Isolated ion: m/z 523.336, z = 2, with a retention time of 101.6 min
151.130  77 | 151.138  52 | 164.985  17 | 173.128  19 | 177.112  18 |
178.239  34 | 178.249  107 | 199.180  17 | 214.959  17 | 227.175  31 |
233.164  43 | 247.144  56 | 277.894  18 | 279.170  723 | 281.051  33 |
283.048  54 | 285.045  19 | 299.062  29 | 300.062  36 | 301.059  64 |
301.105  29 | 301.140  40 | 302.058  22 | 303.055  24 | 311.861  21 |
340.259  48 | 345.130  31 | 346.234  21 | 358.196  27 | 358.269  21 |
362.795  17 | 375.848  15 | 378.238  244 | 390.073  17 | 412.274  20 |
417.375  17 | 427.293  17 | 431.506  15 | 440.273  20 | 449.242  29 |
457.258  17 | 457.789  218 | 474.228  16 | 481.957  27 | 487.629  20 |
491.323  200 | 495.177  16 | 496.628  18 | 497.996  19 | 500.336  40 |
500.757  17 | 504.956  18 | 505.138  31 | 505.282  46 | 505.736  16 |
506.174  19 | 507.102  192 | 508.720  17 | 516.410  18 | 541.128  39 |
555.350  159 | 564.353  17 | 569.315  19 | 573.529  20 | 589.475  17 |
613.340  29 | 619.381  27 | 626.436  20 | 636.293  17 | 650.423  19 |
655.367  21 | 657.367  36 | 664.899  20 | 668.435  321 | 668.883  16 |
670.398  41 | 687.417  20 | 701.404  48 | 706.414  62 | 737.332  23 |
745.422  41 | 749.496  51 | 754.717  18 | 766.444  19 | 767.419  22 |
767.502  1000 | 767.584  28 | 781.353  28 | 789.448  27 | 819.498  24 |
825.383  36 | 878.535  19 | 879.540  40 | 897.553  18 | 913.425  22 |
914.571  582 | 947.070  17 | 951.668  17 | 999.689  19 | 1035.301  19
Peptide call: ILLSQIVFI
Chance of being right: 99%
Competing matches: n/a
Formula: C52H88N10O12; Monoisotopic mass: 1044.6583 Da; Bonds covered: 7 of 8; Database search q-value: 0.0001; From protein: Vacuolar protein-sorting-associated protein 36 (VPS36, Q86VN1); Position in protein: 61-69; Protein's organism: Homo sapiens; Order not fixed by the main ion series: none
Fragment ions:
199.18,a2
227.18,b2
247.14,internal VF
279.17,y2
340.26,b3
378.24,y3
427.29,b4
491.32,y4
555.35,b5
619.38,y5
650.42,b6-H2O
668.44,b6
706.41,y6
749.50,b7-H2O
767.50,b7
819.50,y7
914.57,b8

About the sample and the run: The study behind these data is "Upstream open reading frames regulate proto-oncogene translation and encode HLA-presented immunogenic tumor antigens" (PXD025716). organism=Homo sapiens. Conditions of this sample: material: CD34-enriched hematopoietic progenitor cells from mobilized blood; clinical group: benign (no hematological malignancy); extract: HLA class I peptides (W6/32 immunoaffinity); method: nano-LC-MS/MS, Orbitrap Fusion Lumos, CID, positive. No digest: the peptides were measured without adding a protease. The technique used to fragment the peptides was CID.